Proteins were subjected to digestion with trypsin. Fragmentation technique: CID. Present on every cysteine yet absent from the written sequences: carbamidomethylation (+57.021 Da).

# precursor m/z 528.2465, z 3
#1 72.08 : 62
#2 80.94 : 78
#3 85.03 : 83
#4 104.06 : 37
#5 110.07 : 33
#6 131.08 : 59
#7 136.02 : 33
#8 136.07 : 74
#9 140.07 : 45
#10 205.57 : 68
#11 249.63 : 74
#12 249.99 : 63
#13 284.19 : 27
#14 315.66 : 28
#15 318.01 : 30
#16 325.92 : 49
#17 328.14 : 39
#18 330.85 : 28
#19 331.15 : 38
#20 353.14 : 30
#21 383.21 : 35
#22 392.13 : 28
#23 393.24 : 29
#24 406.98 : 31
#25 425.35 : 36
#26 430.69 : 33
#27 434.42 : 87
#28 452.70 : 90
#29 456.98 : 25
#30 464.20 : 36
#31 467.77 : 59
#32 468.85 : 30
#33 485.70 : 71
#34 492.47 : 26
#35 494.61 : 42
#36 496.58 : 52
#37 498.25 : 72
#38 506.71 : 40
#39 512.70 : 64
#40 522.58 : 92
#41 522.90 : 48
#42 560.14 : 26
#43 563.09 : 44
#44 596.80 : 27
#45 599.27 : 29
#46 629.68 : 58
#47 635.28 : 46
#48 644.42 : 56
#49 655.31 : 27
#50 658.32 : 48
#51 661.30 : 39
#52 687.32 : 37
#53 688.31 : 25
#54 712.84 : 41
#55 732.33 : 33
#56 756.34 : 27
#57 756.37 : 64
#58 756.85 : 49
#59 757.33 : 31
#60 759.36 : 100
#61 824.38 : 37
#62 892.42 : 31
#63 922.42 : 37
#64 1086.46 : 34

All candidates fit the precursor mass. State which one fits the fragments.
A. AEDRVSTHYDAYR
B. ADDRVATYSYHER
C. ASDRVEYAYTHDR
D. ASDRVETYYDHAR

Best fit: D
The counts of b and y ions that match are 5 for A, 2 for B, 5 for C and 11 for D.

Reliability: 99%
Fragment matches: 72.08: imm(V), 110.07: imm(H), 136.07: imm(Y), 249.63: y4^2, 383.21: y3, 452.70: b8-18^2, 498.25: y4, 522.58: precursor-17^3, 655.31: y10^2, 658.32: b6, 661.30: y5, 712.84: y11^2, 756.34: y12^2, 759.36: b7, 824.38: y6, 922.42: b8